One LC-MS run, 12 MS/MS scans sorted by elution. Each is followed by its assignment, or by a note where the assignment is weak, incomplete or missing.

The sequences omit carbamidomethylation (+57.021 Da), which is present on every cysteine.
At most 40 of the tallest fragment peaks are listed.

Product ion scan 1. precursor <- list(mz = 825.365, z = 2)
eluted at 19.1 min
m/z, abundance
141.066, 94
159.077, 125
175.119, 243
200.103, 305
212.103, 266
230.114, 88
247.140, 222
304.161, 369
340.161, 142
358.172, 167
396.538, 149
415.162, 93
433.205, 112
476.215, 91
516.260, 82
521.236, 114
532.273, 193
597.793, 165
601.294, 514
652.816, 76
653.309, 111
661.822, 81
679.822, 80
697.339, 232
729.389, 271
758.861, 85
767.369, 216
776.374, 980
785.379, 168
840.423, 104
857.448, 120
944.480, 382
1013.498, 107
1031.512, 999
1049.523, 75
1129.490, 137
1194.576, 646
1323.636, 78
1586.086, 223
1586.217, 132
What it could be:
* GTAQYSSQKS(+79.97)VEER (near certain)
Source protein: Plakophilin-2 (PKP2, Q99959)
Order taken from the database: G1-T2, S6-S10
Explained peaks:
y9-H3PO4: 1031.512
precursor-H3PO4²⁺: 776.374
y10-H3PO4: 1194.576
y5-H3PO4: 601.294
y8-H3PO4: 944.480
y2: 304.161
internal AQ: 200.103
y6-H3PO4: 729.389
b3-H2O: 212.103
y1: 175.119
y12-H3PO4²⁺: 697.339
y4: 532.273
b4: 358.172
y10-H3PO4²⁺: 597.793
b4-H2O: 340.161
y9: 1129.490
b2: 159.077
y7-H3PO4: 857.448
b5: 521.236
y3: 433.205
b2-H2O: 141.066
b3: 230.114
y9-H3PO4²⁺: 516.260
y11-H3PO4²⁺: 661.822

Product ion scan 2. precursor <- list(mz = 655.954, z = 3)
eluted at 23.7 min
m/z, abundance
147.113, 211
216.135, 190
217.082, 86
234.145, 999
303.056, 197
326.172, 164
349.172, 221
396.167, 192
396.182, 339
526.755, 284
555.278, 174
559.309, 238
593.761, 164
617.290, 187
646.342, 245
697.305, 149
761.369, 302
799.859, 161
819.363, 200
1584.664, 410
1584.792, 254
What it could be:
* ESLKDSSS(+79.97)PGHDSPLDSK (toss-up)
* ESLKDSS(+79.97)SPGHDSPLDSK (long shot)
* ESLKDS(+79.97)SSPGHDSPLDSK (long shot)
Source protein: Treslin (TICRR, Q7Z2Z1)
Explained peaks for the leading candidate:
y2: 234.145
y7: 761.369
y10²⁺: 526.755
y6: 646.342
y5: 559.309
y3: 349.172
y1: 147.113
y2-H2O: 216.135
b5-H2O: 555.278
internal PLD: 326.172
b2: 217.082

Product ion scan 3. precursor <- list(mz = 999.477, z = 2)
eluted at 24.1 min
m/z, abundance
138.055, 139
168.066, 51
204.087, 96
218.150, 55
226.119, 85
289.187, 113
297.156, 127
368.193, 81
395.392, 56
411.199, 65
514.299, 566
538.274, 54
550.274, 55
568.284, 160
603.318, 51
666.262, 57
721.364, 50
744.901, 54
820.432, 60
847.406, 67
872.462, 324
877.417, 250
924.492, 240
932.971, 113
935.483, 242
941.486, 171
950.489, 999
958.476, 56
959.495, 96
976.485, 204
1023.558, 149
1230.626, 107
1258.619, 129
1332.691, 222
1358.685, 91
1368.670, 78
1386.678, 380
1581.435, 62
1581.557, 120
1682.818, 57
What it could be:
* SS(+79.97)PSARPPDVPGQQPQAAK (toss-up)
* S(+79.97)SPSARPPDVPGQQPQAAK (toss-up)
Source protein: E3 ubiquitin-protein ligase ZFP91 (ZFP91, Q96JP5)
Explained peaks for the leading candidate:
precursor-H3PO4²⁺: 950.489
y5: 514.299
b14-H3PO4: 1386.678
y17²⁺: 872.462
b9-H3PO4: 877.417
y9: 924.492
y13: 1332.691
b10-H3PO4: 976.485
b6-H3PO4: 568.284
y10: 1023.558
b13-H3PO4: 1258.619
internal PQA: 297.156
y3: 289.187
internal QP: 226.119
internal PQAA: 368.193
internal PGQQ: 411.199
b17-H3PO4: 1682.818
b6: 666.262
y2: 218.150
y14²⁺: 744.901

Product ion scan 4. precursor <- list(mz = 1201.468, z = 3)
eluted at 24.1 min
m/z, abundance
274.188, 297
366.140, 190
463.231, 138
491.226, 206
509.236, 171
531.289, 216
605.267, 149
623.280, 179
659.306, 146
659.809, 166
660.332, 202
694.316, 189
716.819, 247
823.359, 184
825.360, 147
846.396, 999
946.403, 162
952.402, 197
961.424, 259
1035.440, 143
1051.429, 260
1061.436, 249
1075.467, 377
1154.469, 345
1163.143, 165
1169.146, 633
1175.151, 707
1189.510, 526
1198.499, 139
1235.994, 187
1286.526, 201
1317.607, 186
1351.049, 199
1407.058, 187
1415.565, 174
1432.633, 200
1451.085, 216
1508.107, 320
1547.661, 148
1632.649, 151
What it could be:
* ELEHNAEET(+79.97)YGENDENTDDKNNDGEEQEVR (very likely)
* ELEHNAEETYGENDENT(+79.97)DDKNNDGEEQEVR (long shot)
* ELEHNAEETY(+79.97)GENDENTDDKNNDGEEQEVR (long shot)
Source protein: Golgi integral membrane protein 4 (GOLIM4, O00461)
Order taken from the database: E1-H4, T9-D14, E15-T17, G24-E25, Q27-E28, V29-R30
Explained peaks for the leading candidate:
y7: 846.396
y10: 1189.510
y9: 1075.467
y2: 274.188
y8: 961.424
y12²⁺: 716.819
y4: 531.289
b4-H2O: 491.226
y5: 660.332
y12: 1432.633
b8: 952.402
b6: 694.316
y11: 1317.607
b7: 823.359
b5: 623.280
b4: 509.236
y11²⁺ M+1: 659.809
y16²⁺: 946.403
b5-H2O: 605.267
y13: 1547.661
y11²⁺: 659.306
b9-H3PO4: 1035.440
b10-H3PO4: 1198.499

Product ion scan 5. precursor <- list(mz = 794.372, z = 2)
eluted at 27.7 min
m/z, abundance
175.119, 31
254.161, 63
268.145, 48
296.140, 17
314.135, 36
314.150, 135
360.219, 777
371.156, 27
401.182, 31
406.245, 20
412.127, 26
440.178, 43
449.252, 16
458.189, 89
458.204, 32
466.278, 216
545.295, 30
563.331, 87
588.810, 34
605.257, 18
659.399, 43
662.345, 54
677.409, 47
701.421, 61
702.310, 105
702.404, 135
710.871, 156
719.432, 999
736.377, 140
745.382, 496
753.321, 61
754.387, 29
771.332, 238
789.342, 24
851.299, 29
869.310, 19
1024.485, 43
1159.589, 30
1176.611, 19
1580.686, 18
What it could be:
* S(+79.97)PFSGPTDPRPPPR (near certain)
Source protein: Transcription factor p65 (RELA, Q04206)
Order taken from the database: G5-D8, P9-R10
Explained peaks:
y6: 719.432
precursor-H3PO4²⁺: 745.382
b8-H3PO4: 771.332
y4: 466.278
y13²⁺: 710.871
y6-NH3: 702.404
b3-H3PO4: 314.150
y2-H2O: 254.161
y12²⁺: 662.345
b10-H3PO4: 1024.485
internal PTD: 314.135
y11²⁺: 588.810
b5-H3PO4: 458.204
b4-H3PO4: 401.182
y1: 175.119
y10²⁺: 545.295
y11-NH3: 1159.589
b8-H2O: 851.299
internal GPTD: 371.156
b3: 412.127
b8: 869.310
y11: 1176.611
y4-NH3: 449.252

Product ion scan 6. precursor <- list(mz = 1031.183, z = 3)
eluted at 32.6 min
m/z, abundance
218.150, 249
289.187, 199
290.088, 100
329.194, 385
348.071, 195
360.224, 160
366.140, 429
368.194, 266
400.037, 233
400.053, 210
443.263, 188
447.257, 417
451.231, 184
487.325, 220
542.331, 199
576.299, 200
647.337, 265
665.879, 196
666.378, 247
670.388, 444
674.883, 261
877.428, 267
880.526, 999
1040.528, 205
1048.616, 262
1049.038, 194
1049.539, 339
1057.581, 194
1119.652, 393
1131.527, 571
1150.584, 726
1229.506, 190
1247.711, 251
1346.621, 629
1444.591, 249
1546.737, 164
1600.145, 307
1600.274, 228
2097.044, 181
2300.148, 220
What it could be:
* KGTGVVQPLPAAQTVTVSQGS(+79.97)QTEAESAAAK (very likely)
Source protein: Polyhomeotic-like protein 1 (PHC1, P78364)
Order taken from the database: K1-V5, P8-L9, P10-A11, V15-V17, S18-Q19, G20-Q22, T23-E24, A30-K31
Explained peaks:
b9: 880.526
y14-H3PO4: 1346.621
y12-H3PO4: 1131.527
b7: 670.388
y5: 447.257
b12: 1119.652
y9: 877.428
internal PAAQ: 368.194
y7: 647.337
b11: 1048.616
b14²⁺: 674.883
b13: 1247.711
y14: 1444.591
y2: 218.150
b14-H2O²⁺ M+1: 666.378
y6: 576.299
y3: 289.187
b6: 542.331
b14-H2O²⁺: 665.879
y12: 1229.506
b5: 443.263
y16-H3PO4: 1546.737
y4: 360.224

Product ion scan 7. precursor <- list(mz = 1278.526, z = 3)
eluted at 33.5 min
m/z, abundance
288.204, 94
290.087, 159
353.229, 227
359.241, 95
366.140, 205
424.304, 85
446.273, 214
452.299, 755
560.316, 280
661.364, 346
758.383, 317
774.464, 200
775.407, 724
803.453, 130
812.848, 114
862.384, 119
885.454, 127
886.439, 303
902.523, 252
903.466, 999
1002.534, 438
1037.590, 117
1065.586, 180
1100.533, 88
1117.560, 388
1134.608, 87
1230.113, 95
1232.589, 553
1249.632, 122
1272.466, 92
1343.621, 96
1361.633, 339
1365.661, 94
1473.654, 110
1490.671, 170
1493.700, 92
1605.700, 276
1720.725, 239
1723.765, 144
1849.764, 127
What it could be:
* VPVRPPQQYS(+79.97)DDEDDYEDDEEDDVQNTNSALR (near certain)
Source protein: Ubiquitin carboxyl-terminal hydrolase BAP1 (BAP1, Q92560)
Order taken from the database: V1-R4, P5-Q7, D11-Y16, E21-D22, L31-R32
Explained peaks:
y8: 903.466
b4: 452.299
y7: 775.407
b10: 1232.589
y9: 1002.534
y10: 1117.560
y6: 661.364
y12: 1361.633
y7-NH3: 758.383
y8-NH3: 886.439
y5: 560.316
y14: 1605.700
b8: 902.523
y15: 1720.725
internal PVR: 353.229
y4: 446.273
b7: 774.464
b9: 1065.586
y13: 1490.671
b15-H3PO4: 1723.765
y8-H2O: 885.454
y16: 1849.764
b11-H3PO4: 1249.632
b15-H3PO4²⁺: 862.384
a9: 1037.590
y13-NH3: 1473.654
y12-H2O: 1343.621
y3: 359.241
y2: 288.204
b13-H3PO4: 1493.700
y10-NH3: 1100.533
b10-H3PO4: 1134.608
a4: 424.304

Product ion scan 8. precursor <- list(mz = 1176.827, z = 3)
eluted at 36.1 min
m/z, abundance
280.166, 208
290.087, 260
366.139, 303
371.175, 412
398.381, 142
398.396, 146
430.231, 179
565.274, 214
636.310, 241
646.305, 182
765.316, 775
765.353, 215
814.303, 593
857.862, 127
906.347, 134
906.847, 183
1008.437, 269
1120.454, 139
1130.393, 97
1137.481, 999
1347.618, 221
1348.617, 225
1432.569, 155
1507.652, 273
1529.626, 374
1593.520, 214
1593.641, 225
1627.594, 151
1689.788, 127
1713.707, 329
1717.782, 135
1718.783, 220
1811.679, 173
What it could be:
* AGADIHAENEEPLCPLPSPPTSDSDS(+79.97)DSEGPEK (toss-up)
* AGADIHAENEEPLCPLPSPPTSDS(+79.97)DSDSEGPEK (toss-up)
Source protein: Nuclear factor NF-kappa-B p100 subunit (NFKB2, Q00653)
Explained peaks for the leading candidate:
b11: 1137.481
y15-H3PO4²⁺: 765.316
y15²⁺: 814.303
internal PLC: 371.175
y15-H3PO4: 1529.626
y17-H3PO4: 1713.707
b14: 1507.652
b10: 1008.437
b7: 636.310
b13 M+1: 1348.617
b13: 1347.618
b16 M+1: 1718.783
b8: 765.353
b6: 565.274
y17²⁺ M+1: 906.847
y6: 646.305
y4: 430.231
y17: 1811.679
y14-H3PO4: 1432.569
y15: 1627.594
b11-NH3: 1120.454
b16: 1717.782
y17²⁺: 906.347
a16: 1689.788
y10: 1130.393

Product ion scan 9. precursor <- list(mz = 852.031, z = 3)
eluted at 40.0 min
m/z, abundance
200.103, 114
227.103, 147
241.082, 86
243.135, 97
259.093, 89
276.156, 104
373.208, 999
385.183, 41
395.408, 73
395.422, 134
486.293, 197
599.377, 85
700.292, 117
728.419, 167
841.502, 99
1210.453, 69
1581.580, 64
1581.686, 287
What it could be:
* AQGQADESS(+79.97)ENEEEEIELIPEK (toss-up)
* AQGQADES(+79.97)SENEEEEIELIPEK (toss-up)
Source protein: Jerky protein homolog-like (JRKL, Q9Y4A0)
Explained peaks for the leading candidate:
y3: 373.208
y4: 486.293
y6: 728.419
internal PE: 227.103
b7: 700.292
b2: 200.103
y2: 276.156
y7: 841.502
internal EI: 243.135
internal EE: 259.093
internal EE-H2O: 241.082
y5: 599.377
b4: 385.183

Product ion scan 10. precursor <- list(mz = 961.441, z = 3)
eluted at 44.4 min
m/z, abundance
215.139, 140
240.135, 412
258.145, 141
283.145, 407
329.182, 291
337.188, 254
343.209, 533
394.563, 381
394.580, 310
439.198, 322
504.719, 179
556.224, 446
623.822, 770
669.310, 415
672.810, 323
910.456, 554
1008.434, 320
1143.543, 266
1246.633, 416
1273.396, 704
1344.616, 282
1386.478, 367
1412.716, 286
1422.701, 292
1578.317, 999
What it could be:
* ASVAVSSFEHAGPSLPGLS(+79.97)PGACS(+79.97)LPAR (toss-up)
Explained peaks:
y9-H3PO4: 910.456
y3: 343.209
b3-H2O: 240.135
y13-H3PO4²⁺: 672.810
y9: 1008.434
b15-H2O: 1422.701
b4: 329.182
y13-H3PO4: 1344.616
b12: 1143.543
y9²⁺: 504.719
b3: 258.145

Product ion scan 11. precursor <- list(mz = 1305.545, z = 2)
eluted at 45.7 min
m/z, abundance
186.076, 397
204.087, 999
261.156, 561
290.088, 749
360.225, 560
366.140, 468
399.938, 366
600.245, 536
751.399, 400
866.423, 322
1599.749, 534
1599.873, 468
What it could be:
* ECTNILEGDESDS(+79.97)LTDYDIVGGK (long shot)
* ECTNILEGDES(+79.97)DSLTDYDIVGGK (long shot)
* ECT(+79.97)NILEGDESDSLTDYDIVGGK (long shot)
* ECTNILEGDESDSLT(+79.97)DYDIVGGK (long shot)
Explained peaks for the leading candidate:
y3: 261.156
y4: 360.225
b5-H2O: 600.245
y7: 751.399
y8: 866.423

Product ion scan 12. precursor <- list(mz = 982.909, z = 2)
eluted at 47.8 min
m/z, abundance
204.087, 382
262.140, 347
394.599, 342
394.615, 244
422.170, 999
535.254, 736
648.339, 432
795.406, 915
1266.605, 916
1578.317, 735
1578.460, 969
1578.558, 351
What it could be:
* NSGS(+79.97)CLGGDEIFLLCDK (toss-up)
* NS(+79.97)GSCLGGDEIFLLCDK (long shot)
Source protein: Transcription factor p65 (RELA, Q04206)
Explained peaks for the leading candidate:
y3: 422.170
y11: 1266.605
y6: 795.406
y4: 535.254
y5: 648.339
y2: 262.140

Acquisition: Source species: Homo sapiens. The study examines how the DNA double strand break inducer etoposide changes phosphorylation of the NF-kB subunit RelA and its binding partners over time in U2OS cells. HA-RelA was immunoprecipitated from cells treated with etoposide for 30, 60 or 120 min or with DMSO vehicle, with three biological replicates each. Phosphopeptides were then quantified label-free. The digesting enzyme was trypsin. Acquired on Q Exactive HF with HCD.